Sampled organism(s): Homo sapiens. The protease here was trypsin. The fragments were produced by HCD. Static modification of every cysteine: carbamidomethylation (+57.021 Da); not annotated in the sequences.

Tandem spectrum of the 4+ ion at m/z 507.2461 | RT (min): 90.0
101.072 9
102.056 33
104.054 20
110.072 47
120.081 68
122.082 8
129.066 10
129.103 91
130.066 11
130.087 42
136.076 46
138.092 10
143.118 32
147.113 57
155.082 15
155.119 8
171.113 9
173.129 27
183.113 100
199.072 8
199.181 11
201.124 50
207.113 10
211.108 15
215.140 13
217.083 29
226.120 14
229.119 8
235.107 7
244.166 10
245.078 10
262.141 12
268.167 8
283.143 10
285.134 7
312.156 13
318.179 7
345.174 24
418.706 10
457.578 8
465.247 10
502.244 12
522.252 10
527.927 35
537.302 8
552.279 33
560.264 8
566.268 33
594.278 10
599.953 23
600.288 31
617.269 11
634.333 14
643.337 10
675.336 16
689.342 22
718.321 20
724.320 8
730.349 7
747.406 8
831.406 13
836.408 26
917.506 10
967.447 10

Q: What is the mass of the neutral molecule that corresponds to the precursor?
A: 2024.955 Da, where the mass equals 4 times (m/z − 1.00728).

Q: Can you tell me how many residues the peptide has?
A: It contains 18 residues.

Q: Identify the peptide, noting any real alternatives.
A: EVTDSRSGNIMFHSFGNK
Assignment confidence: high, 99%

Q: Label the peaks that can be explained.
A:
- y(1)+, 147.11
- y(3)+, 318.18
- y(4)+, 465.25
- y(5)+, 552.28
- y(6)+, 689.34
- y(6)++, 345.17
- y(7)+, 836.41
- y(7)++, 418.71
- y(8)+, 967.45
- y(14)+++, 527.93
- y(15)+++, 566.27
- y(16)+++, 599.95
- b(2)+, 229.12
- y(1)-H2O+, 129.10
- y(1)-NH3+, 130.09
- b(2)-H2O+, 211.11
- b(3)-H2O+, 312.16
- a(1)+, 102.06
- a(2)+, 201.12
- internal TD-H2O, 199.07
- internal SF-CO, 207.11
- internal TD, 217.08
- internal SF, 235.11
- internal FH, 285.13
- Imm-M, 104.05
- Imm-H, 110.07
- Imm-F, 120.08
- y(16)+++ isotope, 600.29

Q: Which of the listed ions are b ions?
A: b2.

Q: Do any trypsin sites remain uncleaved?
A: 1; cleavage was missed after R6.